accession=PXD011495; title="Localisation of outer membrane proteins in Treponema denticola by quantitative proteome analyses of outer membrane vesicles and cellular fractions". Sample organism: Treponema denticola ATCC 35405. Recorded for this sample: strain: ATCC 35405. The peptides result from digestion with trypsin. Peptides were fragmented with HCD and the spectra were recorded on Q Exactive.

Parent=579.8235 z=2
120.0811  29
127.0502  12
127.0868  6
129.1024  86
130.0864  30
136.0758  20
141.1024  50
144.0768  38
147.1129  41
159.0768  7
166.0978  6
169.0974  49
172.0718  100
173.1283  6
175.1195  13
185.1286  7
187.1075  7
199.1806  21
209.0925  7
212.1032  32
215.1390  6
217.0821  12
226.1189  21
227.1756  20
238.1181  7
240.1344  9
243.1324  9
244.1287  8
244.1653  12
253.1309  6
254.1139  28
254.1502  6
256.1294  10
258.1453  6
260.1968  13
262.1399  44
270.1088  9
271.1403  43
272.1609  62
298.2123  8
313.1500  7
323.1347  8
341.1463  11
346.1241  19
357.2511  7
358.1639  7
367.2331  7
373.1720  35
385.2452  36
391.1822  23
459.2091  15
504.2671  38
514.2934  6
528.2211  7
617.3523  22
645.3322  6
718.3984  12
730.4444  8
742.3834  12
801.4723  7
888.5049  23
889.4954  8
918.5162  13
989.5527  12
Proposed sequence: NGVSAIIIEDK (99%)
Chemical formula: C50H87N13O18
Error: +2.8 ppm
Intensity explained: 67%
Backbone bonds with an ion: 8 of 10
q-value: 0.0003
From protein: phosphoenolpyruvate mutase (TDE_1413, Q73MU4)
Residues: 252-262
Order not shown by the fragments: N1-G2, A5-I6
Fragment assignments: y1-H2O 129.1024 | y1-NH3 130.0864 | a2 144.0768 | y1 147.1129 | internal SA 159.0768 | internal VS-H2O 169.0974 | b2 172.0718 | internal AI 185.1286 | internal VS 187.1075 | internal II-CO 199.1806 | internal IE-CO 215.1390 | internal II 227.1756 | internal VSA-H2O 240.1344 | internal IE 243.1324 | y2-H2O 244.1287 | b3-H2O 253.1309 | b3-NH3 254.1139 | internal SAI-H2O 254.1502 | internal VSA 258.1453 | y2 262.1399 | b3 271.1403 | internal SAI 272.1609 | internal AII 298.2123 | b4-NH3 341.1463 | internal IED 358.1639 | y3-H2O 373.1720 | internal SAII 385.2452 | y3 391.1822 | y4 504.2671 | y5 617.3523 | y7 801.4723 | y8 888.5049